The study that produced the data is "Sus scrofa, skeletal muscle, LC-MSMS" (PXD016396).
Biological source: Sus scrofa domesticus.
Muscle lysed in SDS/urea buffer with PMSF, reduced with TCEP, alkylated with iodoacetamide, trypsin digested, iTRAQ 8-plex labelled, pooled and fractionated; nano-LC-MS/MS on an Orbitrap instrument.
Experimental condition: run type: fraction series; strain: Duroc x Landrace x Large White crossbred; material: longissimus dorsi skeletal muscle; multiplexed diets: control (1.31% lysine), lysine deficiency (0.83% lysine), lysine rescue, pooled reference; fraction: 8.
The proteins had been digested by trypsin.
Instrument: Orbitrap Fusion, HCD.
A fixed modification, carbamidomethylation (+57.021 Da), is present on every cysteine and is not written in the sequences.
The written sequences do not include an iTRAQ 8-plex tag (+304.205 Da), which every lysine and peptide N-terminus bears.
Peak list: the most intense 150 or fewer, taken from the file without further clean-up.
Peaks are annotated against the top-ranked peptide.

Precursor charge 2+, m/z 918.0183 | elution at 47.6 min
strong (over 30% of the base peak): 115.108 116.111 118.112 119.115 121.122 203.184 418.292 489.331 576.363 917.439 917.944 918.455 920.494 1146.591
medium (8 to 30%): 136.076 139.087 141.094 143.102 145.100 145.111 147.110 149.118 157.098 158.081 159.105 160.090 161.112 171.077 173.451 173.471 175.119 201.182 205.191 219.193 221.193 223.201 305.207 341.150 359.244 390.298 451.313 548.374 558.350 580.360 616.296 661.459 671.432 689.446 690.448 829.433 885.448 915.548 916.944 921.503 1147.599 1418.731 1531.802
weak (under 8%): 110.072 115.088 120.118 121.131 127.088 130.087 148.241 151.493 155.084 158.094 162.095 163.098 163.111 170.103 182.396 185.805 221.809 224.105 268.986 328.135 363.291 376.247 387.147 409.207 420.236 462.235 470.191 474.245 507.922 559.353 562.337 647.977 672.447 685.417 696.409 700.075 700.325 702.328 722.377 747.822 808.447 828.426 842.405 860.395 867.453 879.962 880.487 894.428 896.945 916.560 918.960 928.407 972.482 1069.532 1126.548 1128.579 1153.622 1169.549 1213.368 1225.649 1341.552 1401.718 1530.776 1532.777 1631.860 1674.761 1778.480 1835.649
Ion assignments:
| m/z | ion |
|---|---|
| 451.313 | y1 +K |
| 580.360 | y2 +E |
| 920.494 | y5 +PQD |
| 1146.591 | y7 +PE |
| 418.292 | b1 +L |
| 489.331 | b2 +A |
| 576.363 | b3 +S |
| 689.446 | b4 +L |
| 915.548 | b6 +PE |
| 562.337 | y2-H2O |
| 1128.579 | y7-H2O |
| 558.350 | b3-H2O |
| 671.432 | b4-H2O |
| 390.298 | a1 |
| 548.374 | a3 |
| 115.108 | reporter ion |
| 116.111 | reporter ion |
| 118.112 | reporter ion |
| 119.115 | reporter ion |
| 120.118 | reporter ion |
| 121.122 | reporter ion |
| 559.353 | b3-H2O isotope |
| 690.448 | b4 isotope |
| 921.503 | y5 isotope |
| 1147.599 | y7 isotope |
Match: LASLPEPQDEK - confident, 99%
PTMs: only the fixed ones; Elemental formula: C67[13C]14H135N19[15N]2O26; Explained intensity: 46%; Cleavages seen: 7 of 10; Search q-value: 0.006; Observed mass: 1834.022 Da; Order taken from the database: P5-E6, P7-D9